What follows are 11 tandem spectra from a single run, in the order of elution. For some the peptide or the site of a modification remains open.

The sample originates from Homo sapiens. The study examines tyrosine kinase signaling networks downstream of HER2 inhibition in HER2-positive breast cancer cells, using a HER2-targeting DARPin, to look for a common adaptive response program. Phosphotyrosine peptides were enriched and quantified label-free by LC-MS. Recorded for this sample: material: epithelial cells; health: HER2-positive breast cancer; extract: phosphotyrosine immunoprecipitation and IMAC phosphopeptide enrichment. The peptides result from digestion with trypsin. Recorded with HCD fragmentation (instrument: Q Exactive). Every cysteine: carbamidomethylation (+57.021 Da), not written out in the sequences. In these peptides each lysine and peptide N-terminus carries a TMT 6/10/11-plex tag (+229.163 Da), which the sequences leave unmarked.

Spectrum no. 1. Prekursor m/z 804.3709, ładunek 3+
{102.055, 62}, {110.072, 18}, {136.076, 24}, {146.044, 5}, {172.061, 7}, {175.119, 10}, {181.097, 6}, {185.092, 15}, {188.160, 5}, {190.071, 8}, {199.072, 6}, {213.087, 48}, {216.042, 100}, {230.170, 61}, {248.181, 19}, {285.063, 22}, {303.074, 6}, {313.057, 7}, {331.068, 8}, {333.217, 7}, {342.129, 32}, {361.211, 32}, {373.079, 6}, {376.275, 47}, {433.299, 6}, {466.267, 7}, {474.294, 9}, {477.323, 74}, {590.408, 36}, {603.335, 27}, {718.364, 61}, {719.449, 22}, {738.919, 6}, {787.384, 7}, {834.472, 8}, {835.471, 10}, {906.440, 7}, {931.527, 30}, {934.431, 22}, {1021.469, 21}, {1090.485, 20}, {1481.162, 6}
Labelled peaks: imm(E) at 102.055 | imm(Y) at 136.076 | int PD-CO at 185.092 | int PD at 213.087 | imm(Y(ph)) at 216.042 | tag ion at 230.170 | int SY(+79.97)-CO at 303.074 | int SY(+79.97)-H2O at 313.057 | int SY(+79.97) at 331.068 | a_1 at 333.217 | int EPD at 342.129 | b_1 at 361.211 | int Y(+79.97)E at 373.079 | y_1 at 376.275 | y_6++ at 466.267 | b_2 at 474.294 | y_2 at 477.323 | y_3 at 590.408 | b_3 at 603.335 | b_4 at 718.364 | y_4 at 719.449 | b_5-H2O at 787.384 | y_5 at 834.472 | a_6 at 906.440 | y_6 at 931.527 | b_6 at 934.431 | b_7 at 1021.469 | b_8-H2O at 1090.485
Possible sequences:
- MLEDSESSY(+79.97)EPDELTK: 0.65
- MLEDSESS(+79.97)YEPDELTK: 0.30

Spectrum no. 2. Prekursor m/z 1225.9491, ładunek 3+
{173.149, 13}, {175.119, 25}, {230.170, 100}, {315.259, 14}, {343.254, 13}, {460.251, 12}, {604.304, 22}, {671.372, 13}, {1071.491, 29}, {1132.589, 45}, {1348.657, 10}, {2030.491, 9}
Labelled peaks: y_1 at 175.119 | tag ion at 230.170 | a_1 at 315.259 | b_1 at 343.254 | y_4 at 460.251 | y_6 at 604.304 | a_3 at 671.372 | b_6 at 1071.491 | y_11 at 1132.589 | y_13 at 1348.657
Possible sequences:
- IY(+79.97)LEENPEKSETIQDTDTQSLVGSPSTR: 0.90

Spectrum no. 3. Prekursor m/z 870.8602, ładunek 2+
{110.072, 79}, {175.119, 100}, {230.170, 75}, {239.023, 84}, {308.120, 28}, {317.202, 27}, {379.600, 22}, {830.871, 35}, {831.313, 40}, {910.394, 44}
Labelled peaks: imm(H) at 110.072 | y_1 at 175.119 | tag ion at 230.170 | b_1 at 317.202 | y_5 at 831.313 | b_6 at 910.394
Possible sequences:
- SYGEEDFEY(+79.97)HR: 0.90

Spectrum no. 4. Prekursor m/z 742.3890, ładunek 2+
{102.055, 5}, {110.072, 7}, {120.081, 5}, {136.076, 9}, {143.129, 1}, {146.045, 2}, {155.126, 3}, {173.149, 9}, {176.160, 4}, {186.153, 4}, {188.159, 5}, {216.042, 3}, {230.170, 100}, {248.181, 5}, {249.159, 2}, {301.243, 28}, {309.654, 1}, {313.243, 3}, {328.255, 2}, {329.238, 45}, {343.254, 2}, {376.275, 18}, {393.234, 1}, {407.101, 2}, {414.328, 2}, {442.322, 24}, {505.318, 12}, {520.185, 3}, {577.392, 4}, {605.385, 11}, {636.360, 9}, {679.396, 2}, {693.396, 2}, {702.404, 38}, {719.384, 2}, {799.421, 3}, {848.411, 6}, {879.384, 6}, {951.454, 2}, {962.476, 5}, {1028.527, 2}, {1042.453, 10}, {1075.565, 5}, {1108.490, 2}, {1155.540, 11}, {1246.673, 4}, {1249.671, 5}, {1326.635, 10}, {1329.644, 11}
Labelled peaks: imm(E) at 102.055 | imm(Y) at 136.076 | imm(Y(ph)) at 216.042 | tag ion at 230.170 | a_1 at 301.243 | b_1 at 329.238 | y_1 at 376.275 | int YY(+79.97) at 407.101 | a_2 at 414.328 | b_2 at 442.322 | y_2 at 505.318 | int LYY(+79.97) at 520.185 | a_3 at 577.392 | b_3 at 605.385 | y_3 at 636.360 | precursor-H3PO4++ at 693.396 | b_4 at 848.411 | y_4 at 879.384 | y_5 at 1042.453 | b_6 at 1108.490 | y_6 at 1155.540
Possible sequences:
- VLYY(+79.97)MEK: 0.98

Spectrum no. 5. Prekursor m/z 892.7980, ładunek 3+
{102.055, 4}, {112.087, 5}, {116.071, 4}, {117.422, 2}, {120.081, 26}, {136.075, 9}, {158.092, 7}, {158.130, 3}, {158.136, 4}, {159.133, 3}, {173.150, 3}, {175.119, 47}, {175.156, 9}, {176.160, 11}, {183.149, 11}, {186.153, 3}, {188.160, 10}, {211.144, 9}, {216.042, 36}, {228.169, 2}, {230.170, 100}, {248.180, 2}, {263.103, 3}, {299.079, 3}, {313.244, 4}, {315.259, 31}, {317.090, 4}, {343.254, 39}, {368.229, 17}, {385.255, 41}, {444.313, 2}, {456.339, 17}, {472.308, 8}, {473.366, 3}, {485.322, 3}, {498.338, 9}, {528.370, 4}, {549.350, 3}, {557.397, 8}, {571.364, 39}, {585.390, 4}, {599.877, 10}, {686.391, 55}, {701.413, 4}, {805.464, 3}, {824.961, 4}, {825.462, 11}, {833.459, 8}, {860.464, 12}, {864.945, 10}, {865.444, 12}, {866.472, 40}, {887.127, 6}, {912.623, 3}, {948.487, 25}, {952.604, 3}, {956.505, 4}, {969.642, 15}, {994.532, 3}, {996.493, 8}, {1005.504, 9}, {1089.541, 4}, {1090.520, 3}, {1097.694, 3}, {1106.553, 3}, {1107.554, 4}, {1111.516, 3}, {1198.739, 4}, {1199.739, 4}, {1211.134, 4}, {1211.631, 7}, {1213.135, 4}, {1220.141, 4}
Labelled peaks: imm(E) at 102.055 | imm(R-NH3) at 112.087 | imm(F) at 120.081 | imm(Y) at 136.075 | y_1-NH3 at 158.092 | y_1 at 175.119 | int IP-CO at 183.149 | int IP at 211.144 | imm(Y(ph)) at 216.042 | tag ion at 230.170 | int DF at 263.103 | a_1 at 315.259 | b_1 at 343.254 | y_3-NH3 at 368.229 | y_3 at 385.255 | b_2 at 456.339 | int GGK at 472.308 | y_7++ at 485.322 | y_4 at 498.338 | int GKI at 528.370 | y_8++ at 549.350 | b_3 at 571.364 | int GGKI at 585.390 | y_9++ at 599.877 | b_4 at 686.391 | a_5 at 805.464 | b_5 at 833.459 | y_13++ at 864.945 | y_13++ M+1 at 865.444 | precursor-NH3+++ at 887.127 | y_6 at 912.623 | b_6 at 948.487 | y_7-NH3 at 952.604 | y_7 at 969.642 | b_7 at 1005.504 | y_8 at 1097.694 | b_8 at 1106.553 | b_8 M+1 at 1107.554 | y_9 at 1198.739 | y_9 M+1 at 1199.739
Possible sequences:
- LLDDFDGTY(+79.97)ETQGGKIPIR: 0.98

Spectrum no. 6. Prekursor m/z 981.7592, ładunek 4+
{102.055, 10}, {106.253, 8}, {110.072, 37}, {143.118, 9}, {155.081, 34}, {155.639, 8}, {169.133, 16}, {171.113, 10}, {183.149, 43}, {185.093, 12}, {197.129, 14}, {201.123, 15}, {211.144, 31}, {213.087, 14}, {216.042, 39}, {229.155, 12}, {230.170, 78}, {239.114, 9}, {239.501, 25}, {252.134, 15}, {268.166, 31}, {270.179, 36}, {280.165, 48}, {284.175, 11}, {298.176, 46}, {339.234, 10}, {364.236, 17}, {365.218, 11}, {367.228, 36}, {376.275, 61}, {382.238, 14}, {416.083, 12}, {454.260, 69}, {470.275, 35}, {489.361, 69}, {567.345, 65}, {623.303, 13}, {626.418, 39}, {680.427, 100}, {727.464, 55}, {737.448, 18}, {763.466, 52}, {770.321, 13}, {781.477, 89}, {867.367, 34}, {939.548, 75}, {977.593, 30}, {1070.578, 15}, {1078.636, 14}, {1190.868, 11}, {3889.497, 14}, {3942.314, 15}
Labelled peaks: imm(E) at 102.055 | imm(H) at 110.072 | int GL-CO at 143.118 | int PG at 155.081 | int PV-CO at 169.133 | int GL at 171.113 | int PL-CO at 183.149 | int PD-CO at 185.093 | int PV at 197.129 | int SL at 201.123 | int PL at 211.144 | int PD at 213.087 | tag ion at 230.170 | int TH at 239.114 | int PPG at 252.134 | int PGL at 268.166 | int TPV-H2O at 280.165 | b_3++ at 284.175 | int TPV at 298.176 | a_1 at 339.234 | y_4++ at 364.236 | int PPGL at 365.218 | b_1 at 367.228 | y_1 at 376.275 | b_5-H2O++ at 382.238 | b_2 at 454.260 | y_6++ at 470.275 | y_2 at 489.361 | b_3 at 567.345 | int PPGLEE at 623.303 | y_3 at 626.418 | b_4 at 680.427 | y_4 at 727.464 | b_5-H2O at 763.466 | b_5 at 781.477 | y_6 at 939.548 | b_7 at 977.593 | y_7 at 1070.578 | b_8 at 1078.636
Possible sequences:
- HSLLTPVTPLS(+79.97)PPGLEEEDVNGYVMPDTHLK: 0.85

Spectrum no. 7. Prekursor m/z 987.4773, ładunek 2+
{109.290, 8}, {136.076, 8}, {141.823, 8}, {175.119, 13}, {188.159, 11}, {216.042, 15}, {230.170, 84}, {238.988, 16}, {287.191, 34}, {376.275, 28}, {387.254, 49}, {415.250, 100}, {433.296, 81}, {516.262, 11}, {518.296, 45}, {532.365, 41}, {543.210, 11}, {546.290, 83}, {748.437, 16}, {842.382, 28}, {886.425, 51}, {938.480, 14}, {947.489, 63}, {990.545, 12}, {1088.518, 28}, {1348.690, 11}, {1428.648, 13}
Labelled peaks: imm(Y) at 136.076 | imm(Y(ph)) at 216.042 | tag ion at 230.170 | b_1 at 287.191 | y_1 at 376.275 | a_2 at 387.254 | b_2 at 415.250 | y_2 at 433.296 | a_3 at 518.296 | y_3 at 532.365 | b_3 at 546.290 | y_5 at 748.437 | b_6 at 886.425 | precursor-H3PO4++ at 938.480 | y_7 at 1088.518 | y_10 at 1428.648
Possible sequences:
- GQMPENPY(+79.97)SEVGK: 0.95

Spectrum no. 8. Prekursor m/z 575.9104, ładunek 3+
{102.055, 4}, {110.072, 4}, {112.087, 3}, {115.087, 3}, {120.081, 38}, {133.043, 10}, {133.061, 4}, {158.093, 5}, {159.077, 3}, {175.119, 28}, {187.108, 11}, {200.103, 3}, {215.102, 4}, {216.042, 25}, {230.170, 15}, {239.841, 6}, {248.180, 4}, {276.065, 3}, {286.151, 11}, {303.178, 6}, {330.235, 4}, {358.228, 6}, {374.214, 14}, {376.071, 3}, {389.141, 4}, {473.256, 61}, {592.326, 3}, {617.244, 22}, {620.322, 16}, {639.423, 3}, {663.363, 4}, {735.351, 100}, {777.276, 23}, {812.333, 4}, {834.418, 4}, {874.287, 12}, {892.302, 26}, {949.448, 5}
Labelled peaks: imm(R-NH3) at 112.087 | imm(F) at 120.081 | imm(C(cam)) at 133.043 | y_1-NH3 at 158.093 | y_1 at 175.119 | int DV-CO at 187.108 | int AQ at 200.103 | int DV at 215.102 | imm(Y(ph)) at 216.042 | tag ion at 230.170 | int DC at 276.065 | y_2-NH3 at 286.151 | y_2 at 303.178 | a_1 at 330.235 | b_1 at 358.228 | y_3 at 374.214 | y_5++ at 389.141 | b_2 at 473.256 | a_3 at 592.326 | y_4 at 617.244 | b_3 at 620.322 | b_4 at 735.351 | y_5 at 777.276 | b_5 at 834.418 | y_6-H2O at 874.287 | y_6 at 892.302 | b_6 at 949.448
Possible sequences:
- QDFDVDCY(+79.97)AQR: 0.99

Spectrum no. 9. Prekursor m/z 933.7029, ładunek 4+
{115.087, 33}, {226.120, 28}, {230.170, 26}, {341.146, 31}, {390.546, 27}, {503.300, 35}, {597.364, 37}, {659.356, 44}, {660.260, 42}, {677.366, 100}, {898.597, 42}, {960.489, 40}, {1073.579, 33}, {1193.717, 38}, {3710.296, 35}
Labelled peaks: int PQ at 226.120 | tag ion at 230.170 | int PQD at 341.146 | b_3 at 503.300 | b_5-H2O at 659.356 | int PQDGFD at 660.260 | b_5 at 677.366 | y_6 at 898.597 | b_7 at 960.489 | b_8 at 1073.579 | y_9-CH4SO at 1193.717
Possible sequences:
- SVSSSPWLPQDGFDPSDY(+79.97)AEPM(+15.99)DAVVKPR: 0.55
- SVSSSPWLPQDGFDPS(+79.97)DYAEPM(+15.99)DAVVKPR: 0.05

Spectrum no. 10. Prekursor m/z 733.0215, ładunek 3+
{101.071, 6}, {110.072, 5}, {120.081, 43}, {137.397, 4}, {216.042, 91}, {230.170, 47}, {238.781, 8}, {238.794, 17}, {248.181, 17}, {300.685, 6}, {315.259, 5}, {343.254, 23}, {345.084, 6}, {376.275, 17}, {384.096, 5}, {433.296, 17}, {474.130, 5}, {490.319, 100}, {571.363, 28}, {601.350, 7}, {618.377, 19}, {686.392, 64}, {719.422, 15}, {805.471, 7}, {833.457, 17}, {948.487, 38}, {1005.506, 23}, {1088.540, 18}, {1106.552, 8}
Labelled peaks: imm(Q) at 101.071 | imm(F) at 120.081 | imm(Y(ph)) at 216.042 | tag ion at 230.170 | a_1 at 315.259 | b_1 at 343.254 | int TY(+79.97) at 345.084 | y_1 at 376.275 | y_2 at 433.296 | int TY(+79.97)E at 474.130 | y_3 at 490.319 | b_3 at 571.363 | y_4-NH3 at 601.350 | y_4 at 618.377 | b_4 at 686.392 | y_5 at 719.422 | b_5 at 833.457 | b_6 at 948.487 | b_7 at 1005.506 | b_8-H2O at 1088.540 | b_8 at 1106.552
Possible sequences:
- LLDDFDGTY(+79.97)ETQGGK: 0.95

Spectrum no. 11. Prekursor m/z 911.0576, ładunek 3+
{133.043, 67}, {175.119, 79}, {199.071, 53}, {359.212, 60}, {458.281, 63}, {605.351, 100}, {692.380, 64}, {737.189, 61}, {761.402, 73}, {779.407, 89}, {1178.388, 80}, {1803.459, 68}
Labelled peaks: imm(C(cam)) at 133.043 | y_1 at 175.119 | b_1 at 359.212 | b_2 at 458.281 | b_3 at 605.351 | b_4 at 692.380 | b_5-H2O at 761.402 | b_5 at 779.407 | y_9 at 1178.388
Possible sequences:
- EVFSSCSSEVVLSGDDEEY(+79.97)QR: 0.90